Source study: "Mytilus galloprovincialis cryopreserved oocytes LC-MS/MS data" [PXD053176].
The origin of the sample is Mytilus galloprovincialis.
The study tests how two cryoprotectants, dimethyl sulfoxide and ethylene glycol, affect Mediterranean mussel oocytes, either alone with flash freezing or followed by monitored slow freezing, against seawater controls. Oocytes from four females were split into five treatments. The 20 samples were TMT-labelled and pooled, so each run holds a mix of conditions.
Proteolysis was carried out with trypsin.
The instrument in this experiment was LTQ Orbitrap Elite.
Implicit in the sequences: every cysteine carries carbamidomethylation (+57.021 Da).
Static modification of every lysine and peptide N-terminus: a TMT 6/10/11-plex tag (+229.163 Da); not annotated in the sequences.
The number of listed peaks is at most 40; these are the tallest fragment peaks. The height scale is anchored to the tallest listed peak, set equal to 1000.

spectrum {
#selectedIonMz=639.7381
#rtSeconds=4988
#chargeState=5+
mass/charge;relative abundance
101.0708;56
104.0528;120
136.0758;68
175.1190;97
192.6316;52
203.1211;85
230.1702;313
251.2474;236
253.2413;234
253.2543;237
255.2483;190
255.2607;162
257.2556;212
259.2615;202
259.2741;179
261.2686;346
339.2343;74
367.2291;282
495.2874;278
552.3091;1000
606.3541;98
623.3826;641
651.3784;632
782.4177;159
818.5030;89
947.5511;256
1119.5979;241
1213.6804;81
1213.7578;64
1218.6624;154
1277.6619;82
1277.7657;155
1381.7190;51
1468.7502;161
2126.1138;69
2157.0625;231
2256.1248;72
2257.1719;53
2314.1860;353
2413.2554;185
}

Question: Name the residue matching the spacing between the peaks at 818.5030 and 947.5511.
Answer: The distance between the peaks is 129.0481, which fits the residue mass of glutamate (E), 129.0426.

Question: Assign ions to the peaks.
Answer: y1 +R (175.12), y5 (818.50), y6 +E (947.55), y8 +GD (1119.60), y9 +V (1218.66), y10 +Y (1381.72), y11 +S (1468.75), y15 (2126.11), y16 +M (2257.17), y17 +G (2314.19), y18 +V (2413.26), b1 +H (367.23), b2 +Q (495.29), b3 +G (552.31), b4 +V (651.38), b5 +M (782.42), a1 (339.23), a4 (623.38), imm Q (101.07), imm M (104.05), imm Y (136.08), whole tag (230.17)

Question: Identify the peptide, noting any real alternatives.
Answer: HQGVMVGMGQKDSYVGDEAQSKR
Estimated confidence: 99%

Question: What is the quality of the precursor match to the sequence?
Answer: Compared with the calculated m/z (639.7389), the error amounts to -1.2 ppm.

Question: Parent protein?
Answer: Actin (MGAL_10B092169A, A0A8B6GYR0), residues 41 to 63 (other genes whose proteins hold it: 11).

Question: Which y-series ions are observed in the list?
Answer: y1, y5, y6, y8, y9, y10, y11, y15, y16, y17 and y18.